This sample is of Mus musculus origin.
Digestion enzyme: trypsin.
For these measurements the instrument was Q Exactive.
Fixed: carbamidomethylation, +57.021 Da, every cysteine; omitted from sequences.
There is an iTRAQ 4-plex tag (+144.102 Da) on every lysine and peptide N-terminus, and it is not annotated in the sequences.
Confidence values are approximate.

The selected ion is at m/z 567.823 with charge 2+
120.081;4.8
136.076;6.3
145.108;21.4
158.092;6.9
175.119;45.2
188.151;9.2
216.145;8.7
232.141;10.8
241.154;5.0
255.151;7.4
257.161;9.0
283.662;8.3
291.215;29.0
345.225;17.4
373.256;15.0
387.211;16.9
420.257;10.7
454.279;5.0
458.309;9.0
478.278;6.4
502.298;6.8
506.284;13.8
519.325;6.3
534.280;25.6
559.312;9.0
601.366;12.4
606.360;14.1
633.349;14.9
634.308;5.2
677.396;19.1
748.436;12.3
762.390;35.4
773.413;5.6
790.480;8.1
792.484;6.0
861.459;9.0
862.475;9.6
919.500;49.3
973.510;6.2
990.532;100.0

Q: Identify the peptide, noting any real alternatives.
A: AGNFVEVVR
Probability: 0.99
Other contenders: nothing close

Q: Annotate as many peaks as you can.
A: 175.119 -> y1, 373.256 -> y3, 502.298 -> y4, 601.366 -> y5, 748.436 -> y6, 862.475 -> y7, 919.500 -> y8, 216.145 -> b1, 387.211 -> b3, 534.280 -> b4, 633.349 -> b5, 762.390 -> b6, 861.459 -> b7, 158.092 -> y1-NH3, 257.161 -> y2-NH3, 188.151 -> a1, 506.284 -> a4, 559.312 -> p-NH3++, 120.081 -> imm F, 145.108 -> whole tag

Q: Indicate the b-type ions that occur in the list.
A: b1, b3, b4, b5, b6 and b7.